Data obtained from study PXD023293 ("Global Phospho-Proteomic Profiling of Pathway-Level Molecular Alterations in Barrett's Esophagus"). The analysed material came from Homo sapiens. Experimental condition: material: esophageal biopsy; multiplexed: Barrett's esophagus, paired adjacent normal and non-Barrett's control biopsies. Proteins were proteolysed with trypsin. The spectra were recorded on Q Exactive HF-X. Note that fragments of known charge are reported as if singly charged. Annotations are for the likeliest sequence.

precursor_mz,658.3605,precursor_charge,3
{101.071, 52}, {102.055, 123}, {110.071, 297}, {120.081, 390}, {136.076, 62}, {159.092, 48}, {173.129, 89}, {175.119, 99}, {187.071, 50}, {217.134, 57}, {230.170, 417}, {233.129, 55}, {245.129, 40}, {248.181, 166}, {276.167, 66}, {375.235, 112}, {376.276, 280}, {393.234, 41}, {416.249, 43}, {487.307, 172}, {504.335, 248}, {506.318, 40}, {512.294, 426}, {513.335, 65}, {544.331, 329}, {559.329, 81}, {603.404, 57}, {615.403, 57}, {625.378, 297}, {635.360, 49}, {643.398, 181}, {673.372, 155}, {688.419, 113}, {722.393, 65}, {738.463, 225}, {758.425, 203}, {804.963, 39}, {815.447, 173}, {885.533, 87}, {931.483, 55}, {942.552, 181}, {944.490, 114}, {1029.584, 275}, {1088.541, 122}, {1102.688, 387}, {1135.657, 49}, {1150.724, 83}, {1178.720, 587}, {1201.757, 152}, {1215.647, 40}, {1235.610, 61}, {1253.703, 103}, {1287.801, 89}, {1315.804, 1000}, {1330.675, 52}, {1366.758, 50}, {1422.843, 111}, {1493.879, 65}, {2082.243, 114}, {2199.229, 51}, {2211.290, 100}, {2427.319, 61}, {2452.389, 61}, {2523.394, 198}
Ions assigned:
* 102.06 = imm(E)
* 110.07 = imm(H)
* 120.08 = imm(F)
* 175.12 = y1+
* 187.07 = int. GE
* 230.17 = tag ion
* 276.17 = y2+
* 375.24 = y3+
* 487.31 = b3+
* 512.29 = y4+
* 544.33 = b4+
* 615.40 = a5+
* 625.38 = y5+
* 643.40 = b5+
* 738.46 = y6+
* 758.43 = b6+
* 815.45 = b7+
* 885.53 = y7+
* 942.55 = y8+
* 944.49 = b8+
* 1029.58 = y9+
* 1088.54 = b10+
* 1215.65 = y11+
* 1235.61 = b11+
* 1330.68 = y12+
Matches:
1. [TMT6plex]-GSLGVDGESGFLLHVTR	0.99
Modifications: a TMT 6/10/11-plex tag on the N-terminus; Molecular formula: C84[13C]4H142N23[15N]O27; Share of listed intensity explained: 47%; Bonds covered: 14 of 16; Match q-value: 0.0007; Protein's organism: Homo sapiens; Observed mass: 1972.060 Da; Order taken from the database: G1-L3